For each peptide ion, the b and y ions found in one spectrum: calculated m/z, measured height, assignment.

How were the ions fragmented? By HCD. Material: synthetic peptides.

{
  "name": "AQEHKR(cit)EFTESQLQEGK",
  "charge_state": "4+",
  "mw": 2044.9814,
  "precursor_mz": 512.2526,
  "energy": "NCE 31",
  "ms2": [[147.113, 1200, "y1"], [200.103, 1800, "b2"], [204.134, 3798, "y2"], [231.121, 500, "y4²⁺"], [287.663, 1000, "y5²⁺"], [329.146, 500, "b3"], [333.177, 3601, "y3"], [376.853, 100, "b9³⁺"], [395.209, 200, "y7²⁺"], [440.717, 300, "b7²⁺"], [448.877, 600, "b11³⁺"], [461.235, 5898, "y4"], [466.204, 800, "b4"], [514.251, 800, "b8²⁺"], [529.258, 100, "b13³⁺"], [564.775, 1800, "b9²⁺"], [574.320, 9999, "y5"], [594.299, 500, "b5"], [629.297, 3300, "b10²⁺"], [672.813, 2900, "b11²⁺"], [702.378, 900, "y6"], [736.842, 1800, "b12²⁺"], [789.410, 800, "y7"], [880.427, 500, "b7"], [1027.496, 400, "b8"]]
}

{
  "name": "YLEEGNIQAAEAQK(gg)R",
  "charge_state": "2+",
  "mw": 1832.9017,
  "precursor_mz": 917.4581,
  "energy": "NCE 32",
  "ms2": [[175.119, 1400, "y1"], [277.155, 2199, "b2"], [406.197, 1100, "b3"], [417.257, 700, "y2"], [545.315, 1000, "y3"], [616.353, 2600, "y4"], [745.395, 2300, "y5"], [816.432, 4799, "y6"], [819.388, 1100, "b7"], [887.469, 7402, "y7"], [1015.528, 9999, "y8"], [1128.612, 3100, "y9"], [1242.655, 1600, "y10"], [1299.676, 3200, "y11"], [1428.719, 1899, "y12"], [1557.762, 1100, "y13"]]
}

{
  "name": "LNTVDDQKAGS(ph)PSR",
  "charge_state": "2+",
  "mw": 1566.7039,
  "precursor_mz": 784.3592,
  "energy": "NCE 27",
  "ms2": [[175.119, 1100, "y1"], [228.134, 2500, "b2"], [329.182, 3701, "b3"], [359.204, 9999, "y3"], [428.250, 400, "b4"], [513.224, 600, "y9²⁺"], [521.762, 300, "b10²⁺"], [526.202, 300, "y4"], [543.277, 800, "b5"], [570.738, 500, "y10²⁺"], [583.224, 1899, "y5"], [620.272, 1400, "y11²⁺"], [654.261, 3200, "y6"], [658.304, 1999, "b6"], [670.796, 4099, "y12²⁺"], [727.817, 2600, "y13²⁺"], [782.356, 1600, "y7"], [786.363, 800, "b7"], [910.414, 1899, "y8"], [914.458, 1000, "b8"], [985.495, 2099, "b9"], [1025.441, 2600, "y9"], [1140.468, 3601, "y10"], [1239.536, 1200, "y11"], [1340.584, 900, "y12"]]
}

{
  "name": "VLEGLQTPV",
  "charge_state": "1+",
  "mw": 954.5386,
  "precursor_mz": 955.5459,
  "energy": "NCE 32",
  "ms2": [[213.160, 1800, "b2"], [215.139, 9999, "y2"], [316.187, 1100, "y3"], [342.202, 700, "b3"], [399.224, 3200, "b4"], [444.245, 300, "y4"], [512.308, 1899, "b5"], [640.366, 1200, "b6"], [741.414, 2800, "b7"], [838.467, 200, "b8"]]
}

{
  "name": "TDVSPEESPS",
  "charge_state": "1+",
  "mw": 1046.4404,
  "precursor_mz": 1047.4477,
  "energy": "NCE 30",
  "ms2": [[203.103, 3200, "y2"], [217.082, 1400, "b2"], [316.150, 1800, "b3"], [403.182, 2700, "b4"], [419.177, 1600, "y4"], [629.278, 1500, "b6"], [645.273, 9999, "y6"], [845.352, 2099, "b8"]]
}